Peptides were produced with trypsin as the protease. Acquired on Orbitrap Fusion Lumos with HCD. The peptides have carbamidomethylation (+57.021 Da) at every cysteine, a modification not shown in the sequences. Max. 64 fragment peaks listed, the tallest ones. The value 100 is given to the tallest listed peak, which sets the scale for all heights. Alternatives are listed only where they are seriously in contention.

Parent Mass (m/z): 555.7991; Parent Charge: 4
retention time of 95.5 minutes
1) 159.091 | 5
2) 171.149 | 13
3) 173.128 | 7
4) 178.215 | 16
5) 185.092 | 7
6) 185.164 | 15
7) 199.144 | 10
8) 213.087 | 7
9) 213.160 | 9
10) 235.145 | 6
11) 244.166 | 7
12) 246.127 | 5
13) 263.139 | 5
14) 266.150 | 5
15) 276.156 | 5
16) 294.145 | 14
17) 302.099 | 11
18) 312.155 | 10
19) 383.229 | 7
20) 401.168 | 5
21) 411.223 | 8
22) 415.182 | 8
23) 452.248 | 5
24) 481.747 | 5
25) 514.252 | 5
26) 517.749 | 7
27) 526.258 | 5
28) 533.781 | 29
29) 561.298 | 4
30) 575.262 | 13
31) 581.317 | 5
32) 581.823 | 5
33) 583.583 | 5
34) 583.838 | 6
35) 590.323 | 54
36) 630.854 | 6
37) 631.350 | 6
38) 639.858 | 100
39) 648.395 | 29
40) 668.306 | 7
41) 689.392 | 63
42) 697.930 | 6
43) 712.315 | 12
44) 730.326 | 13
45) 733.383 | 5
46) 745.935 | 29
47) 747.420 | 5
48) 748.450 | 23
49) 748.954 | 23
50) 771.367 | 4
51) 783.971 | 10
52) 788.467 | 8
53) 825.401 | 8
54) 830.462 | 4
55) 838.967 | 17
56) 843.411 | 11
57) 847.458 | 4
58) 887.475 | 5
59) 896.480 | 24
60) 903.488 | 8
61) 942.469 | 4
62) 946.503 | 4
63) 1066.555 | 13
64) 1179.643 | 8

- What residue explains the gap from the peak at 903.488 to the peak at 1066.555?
  Spacing 163.067 -> tyrosine (Y), residue mass 163.063.

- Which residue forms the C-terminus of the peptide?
  Lysine, i.e. K.

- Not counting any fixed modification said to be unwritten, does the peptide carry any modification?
  No.

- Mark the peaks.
  639.858 y10++ | 689.392 y5 | 590.323 y9++ | 533.781 y8++ | 745.935 y12++ | 896.480 y15++ | 838.967 y14++ | 185.164 internal-LV-CO | 730.326 b7 | 171.149 internal-VV-CO | 1066.555 y8 | 712.315 b7-H2O | 843.411 b8 | 302.099 internal-DGE | 312.155 b3-H2O | 199.144 internal-VV | 213.160 internal-LV | 825.401 b8-H2O | 411.223 b4-H2O | 1179.643 y9 | 903.488 y7 | 788.467 y6 | 415.182 internal-DGEL | 213.087 b2-H2O | 631.350 y10-NH3++ | 630.854 y10-H2O++ | 401.168 internal-VDGE | 581.823 y9-H2O++ isotope | 887.475 y15-H2O++ | 452.248 y7++ | 276.156 y2 | 581.317 y9-H2O++ | 561.298 y4

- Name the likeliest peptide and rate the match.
  ETVVDGELVVLYDVKREEK [99%]